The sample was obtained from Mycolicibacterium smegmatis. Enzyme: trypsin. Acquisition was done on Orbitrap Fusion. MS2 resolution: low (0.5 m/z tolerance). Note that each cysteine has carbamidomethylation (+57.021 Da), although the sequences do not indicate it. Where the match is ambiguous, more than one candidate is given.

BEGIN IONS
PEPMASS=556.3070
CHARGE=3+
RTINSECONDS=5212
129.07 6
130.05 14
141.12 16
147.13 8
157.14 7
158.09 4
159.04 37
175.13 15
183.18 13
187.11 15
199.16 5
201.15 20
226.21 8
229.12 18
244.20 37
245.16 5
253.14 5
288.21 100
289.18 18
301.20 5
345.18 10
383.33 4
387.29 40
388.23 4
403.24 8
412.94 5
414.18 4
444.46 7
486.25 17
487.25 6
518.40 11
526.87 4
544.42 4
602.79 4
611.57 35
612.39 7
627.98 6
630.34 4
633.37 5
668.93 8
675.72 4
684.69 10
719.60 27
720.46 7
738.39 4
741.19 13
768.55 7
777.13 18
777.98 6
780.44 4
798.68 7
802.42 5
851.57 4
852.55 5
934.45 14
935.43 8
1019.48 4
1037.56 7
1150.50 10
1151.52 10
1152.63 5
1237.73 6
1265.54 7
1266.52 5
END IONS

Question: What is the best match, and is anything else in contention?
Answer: ADLLRPWANWVTPK [0.99]

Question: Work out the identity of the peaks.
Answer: 147.13 -> y1 | 244.20 -> y2 | 345.18 -> y3 | 444.46 -> y4 | 630.34 -> y5 | 627.98 -> y10^2 | 684.69 -> y11^2 | 741.19 -> y12^2 | 798.68 -> y13^2 | 187.11 -> b2 | 852.55 -> b7 | 1037.56 -> b9 | 129.07 -> y1-H2O | 130.05 -> y1-NH3 | 226.21 -> y2-H2O | 159.04 -> W immonium